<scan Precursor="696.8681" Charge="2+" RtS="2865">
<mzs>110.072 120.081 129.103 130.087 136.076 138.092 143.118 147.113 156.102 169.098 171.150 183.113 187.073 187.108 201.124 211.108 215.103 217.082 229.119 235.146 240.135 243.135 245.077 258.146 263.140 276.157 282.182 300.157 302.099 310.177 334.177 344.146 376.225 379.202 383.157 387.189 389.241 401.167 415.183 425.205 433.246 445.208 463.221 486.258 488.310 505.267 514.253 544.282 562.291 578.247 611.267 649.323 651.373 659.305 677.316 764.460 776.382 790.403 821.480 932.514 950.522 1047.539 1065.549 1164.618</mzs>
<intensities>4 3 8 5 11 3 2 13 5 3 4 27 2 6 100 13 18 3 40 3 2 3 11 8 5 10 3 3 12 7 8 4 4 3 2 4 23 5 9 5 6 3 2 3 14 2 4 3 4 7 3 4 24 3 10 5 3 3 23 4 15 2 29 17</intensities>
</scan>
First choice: EVVDEGIYVLEK, probability 99%
PTMs: none
Monoisotopic mass: 1391.7184 Da
Precursor mass error: +2.3 ppm
Explained intensity: 82%
Stretches of unproven order: E1-V2
Labelled peaks: 129.103 y1-H2O, 130.087 y1-NH3, 136.076 imm. Y, 147.113 y1, 187.073 internal-EG, 187.108 internal-VD-CO, 201.124 a2, 211.108 b2-H2O, 215.103 internal-VD, 217.082 internal-DE-CO, 229.119 b2, 235.146 internal-YV-CO, 243.135 internal-LE, 245.077 internal-DE, 258.146 y2-H2O, 263.140 internal-YV, 276.157 y2, 300.157 internal-EGI, 302.099 internal-DEG, 310.177 b3-H2O, 334.177 internal-GIY, 344.146 internal-VDE, 376.225 internal-IYV, 389.241 y3, 401.167 internal-VDEG, 415.183 internal-DEGI, 425.205 b4-H2O, 433.246 internal-GIYV, 463.221 internal-EGIY, 488.310 y4, 505.267 internal-YVLE, 611.267 b6-H2O, 651.373 y5, 764.460 y6, 821.480 y7, 932.514 y8-H2O, 950.522 y8, 1047.539 y9-H2O, 1065.549 y9, 1164.618 y10

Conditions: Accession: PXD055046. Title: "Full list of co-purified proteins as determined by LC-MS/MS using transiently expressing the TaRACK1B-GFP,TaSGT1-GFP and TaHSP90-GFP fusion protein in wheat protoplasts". The sample comes from Triticum aestivum. Experimental condition: material: protoplasts; genotype: transient expression of TaSGT1-GFP; treatment: bait TaSGT1-GFP; time: 16 h after transfection; extract: immunoprecipitation eluate. The protease here was trypsin. Fragmentation: HCD.